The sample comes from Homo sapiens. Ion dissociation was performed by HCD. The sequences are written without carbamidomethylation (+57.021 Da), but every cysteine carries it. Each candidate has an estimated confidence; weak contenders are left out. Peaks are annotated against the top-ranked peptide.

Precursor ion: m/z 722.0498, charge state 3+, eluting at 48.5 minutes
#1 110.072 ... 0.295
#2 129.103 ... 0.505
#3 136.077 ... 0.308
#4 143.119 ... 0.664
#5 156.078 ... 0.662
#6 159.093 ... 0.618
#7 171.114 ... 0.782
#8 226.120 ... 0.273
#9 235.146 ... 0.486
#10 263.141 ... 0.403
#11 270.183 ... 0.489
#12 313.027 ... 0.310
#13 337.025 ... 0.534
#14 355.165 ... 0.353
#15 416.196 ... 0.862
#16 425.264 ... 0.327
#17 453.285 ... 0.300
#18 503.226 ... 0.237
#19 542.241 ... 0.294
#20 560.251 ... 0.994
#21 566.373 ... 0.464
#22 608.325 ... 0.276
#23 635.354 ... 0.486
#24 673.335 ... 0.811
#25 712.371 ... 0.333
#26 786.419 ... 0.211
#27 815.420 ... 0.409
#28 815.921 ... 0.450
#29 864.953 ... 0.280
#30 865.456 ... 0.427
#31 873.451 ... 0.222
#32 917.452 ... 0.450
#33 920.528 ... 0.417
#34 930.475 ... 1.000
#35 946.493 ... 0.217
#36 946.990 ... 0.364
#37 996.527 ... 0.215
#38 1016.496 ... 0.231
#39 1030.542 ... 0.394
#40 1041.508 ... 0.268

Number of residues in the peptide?
A total of 20 residues.

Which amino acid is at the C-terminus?
Histidine [H].

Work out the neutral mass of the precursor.
Using (m/z − 1.00728) × 3, the mass is 2163.128 Da.

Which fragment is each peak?
mz,ion
156.078,y1
416.196,y3
503.226,y4
560.251,y5
673.335,y6
786.419,y7
873.451,y8
930.475,y9
566.373,b6
920.528,b9
542.241,y5-H2O
1041.508,y10-NH3
996.527,b19-NH3++
143.119,int. VA-CO
171.114,int. VA
226.120,int. PQ
355.165,int. PQE
110.072,immonium H
136.077,immonium Y
159.093,immonium W

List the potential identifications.
LKGPVAPQEWQGSLLGSPYH
Estimated confidence: very strong
Alternative assignments: n/a